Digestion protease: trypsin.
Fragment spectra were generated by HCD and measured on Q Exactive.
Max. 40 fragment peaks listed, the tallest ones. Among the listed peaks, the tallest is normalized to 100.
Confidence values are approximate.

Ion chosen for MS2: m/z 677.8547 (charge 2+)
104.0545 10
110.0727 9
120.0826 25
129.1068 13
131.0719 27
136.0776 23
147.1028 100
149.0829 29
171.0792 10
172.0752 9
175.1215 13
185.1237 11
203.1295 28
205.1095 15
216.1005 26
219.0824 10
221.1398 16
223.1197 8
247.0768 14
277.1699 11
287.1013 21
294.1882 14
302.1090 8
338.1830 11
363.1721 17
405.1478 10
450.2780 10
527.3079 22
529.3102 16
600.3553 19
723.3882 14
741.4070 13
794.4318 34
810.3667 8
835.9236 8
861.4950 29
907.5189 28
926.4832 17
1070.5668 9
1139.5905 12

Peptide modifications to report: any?
No, none to report.

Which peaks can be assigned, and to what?
y1 at 175.1215, y2 at 338.1830, y7 at 861.4950, b2 at 216.1005, b3 at 363.1721, imm M at 104.0545, imm F at 120.0826, imm Y at 136.0776

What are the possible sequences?
* SQFMPLVVDYR [firm, 99%]

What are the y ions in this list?
y1, y2 and y7.

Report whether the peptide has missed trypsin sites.
No missed sites.

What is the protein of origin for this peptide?
Polyribonucleotide nucleotidyltransferase 1, mitochondrial (PNPT1, Q8TCS8), residues 93 to 103.

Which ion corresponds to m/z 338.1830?
Ion y2 is the peak at m/z 338.1830: the last 2 residues (YR), charge 1+.